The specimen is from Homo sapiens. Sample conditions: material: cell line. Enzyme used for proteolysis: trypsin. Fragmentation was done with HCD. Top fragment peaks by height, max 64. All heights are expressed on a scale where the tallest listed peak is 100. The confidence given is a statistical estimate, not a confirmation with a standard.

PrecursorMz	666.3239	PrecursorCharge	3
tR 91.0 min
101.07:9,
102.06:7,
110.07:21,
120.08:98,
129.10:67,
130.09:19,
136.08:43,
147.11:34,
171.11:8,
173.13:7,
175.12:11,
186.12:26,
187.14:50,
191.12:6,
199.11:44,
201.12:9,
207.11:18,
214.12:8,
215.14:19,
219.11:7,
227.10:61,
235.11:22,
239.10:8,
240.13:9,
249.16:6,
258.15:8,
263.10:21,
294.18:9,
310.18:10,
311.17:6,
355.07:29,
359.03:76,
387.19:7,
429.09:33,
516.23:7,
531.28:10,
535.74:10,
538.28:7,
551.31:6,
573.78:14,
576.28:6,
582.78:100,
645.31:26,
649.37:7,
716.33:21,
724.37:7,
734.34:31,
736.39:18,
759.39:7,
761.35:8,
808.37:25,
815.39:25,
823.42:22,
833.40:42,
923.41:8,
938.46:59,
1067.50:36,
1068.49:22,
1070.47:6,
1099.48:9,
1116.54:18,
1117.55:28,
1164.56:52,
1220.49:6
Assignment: EKEEFAVPEN(+0.98)SSVQQFK, probability 0.99
PTMs: deamidation on N10
Bonds covered: 12 of 16
Order not shown by the fragments: E1-K2, F5-A6, V13-Q15
Peak identities:
ion	m/z
imm Q	101.07
a(1)	102.06
imm F	120.08
y(1)-H2O	129.10
y(1)-NH3	130.09
y(1)	147.11
int AV	171.11
int FA-CO	191.12
int PE-CO	199.11
int FA	219.11
int PE	227.10
b(2)-H2O	240.13
b(2)	258.15
y(2)	294.18
b(3)	387.19
b(4)	516.23
y(10)²⁺	582.78
y(5)	649.37
b(6)-H2O	716.33
b(6)	734.34
y(6)	736.39
b(7)-H2O	815.39
y(7)	823.42
b(7)	833.40
y(8)	938.46
y(9)	1067.50
y(10)	1164.56